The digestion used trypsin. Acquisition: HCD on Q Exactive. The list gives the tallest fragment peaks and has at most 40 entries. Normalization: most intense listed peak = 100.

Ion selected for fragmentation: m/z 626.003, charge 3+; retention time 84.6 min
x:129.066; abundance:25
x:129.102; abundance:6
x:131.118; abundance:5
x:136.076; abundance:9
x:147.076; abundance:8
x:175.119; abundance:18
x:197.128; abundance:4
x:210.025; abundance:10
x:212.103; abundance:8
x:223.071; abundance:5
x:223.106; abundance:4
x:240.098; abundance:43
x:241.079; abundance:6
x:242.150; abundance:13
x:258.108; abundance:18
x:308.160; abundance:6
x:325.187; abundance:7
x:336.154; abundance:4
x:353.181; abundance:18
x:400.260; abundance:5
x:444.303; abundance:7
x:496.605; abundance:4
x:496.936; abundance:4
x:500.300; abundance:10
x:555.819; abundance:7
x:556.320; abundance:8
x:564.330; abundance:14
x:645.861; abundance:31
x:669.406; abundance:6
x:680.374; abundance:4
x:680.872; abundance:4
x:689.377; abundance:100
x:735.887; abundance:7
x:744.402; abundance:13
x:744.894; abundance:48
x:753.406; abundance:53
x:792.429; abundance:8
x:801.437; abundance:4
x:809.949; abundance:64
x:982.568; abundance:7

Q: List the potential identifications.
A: EQLQSYQAEIIELRR
Match probability: 99%

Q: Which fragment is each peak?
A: 136.076 [Y immonium], 175.119 [y1], 240.098 [b2-H2O], 241.079 [b2-NH3], 242.150 [internal QL], 258.108 [b2], 353.181 [b3-H2O], 400.260 [y6(2+)], 444.303 [y3], 500.300 [y8(2+)], 555.819 [y9-NH3(2+)], 556.320 [y4-NH3], 564.330 [y9(2+)], 645.861 [y10(2+)], 669.406 [y5-NH3], 680.374 [y11-H2O(2+)], 680.872 [y11-H2O(2+) 13C], 689.377 [y11(2+)], 744.402 [y12-H2O(2+)], 744.894 [y12-NH3(2+)], 753.406 [y12(2+)], 801.437 [y13-NH3(2+)], 809.949 [y13(2+)], 982.568 [y8-NH3]

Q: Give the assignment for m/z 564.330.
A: For m/z 564.330, the assignment is y9(2+): the last 9 residues (QAEIIELRR), charge 2+.

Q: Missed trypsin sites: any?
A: Yes, 1; the enzyme did not cut after R14.

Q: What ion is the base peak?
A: mz=689.377; ion=y11(2+); description=the last 11 residues (SYQAEIIELRR), charge 2+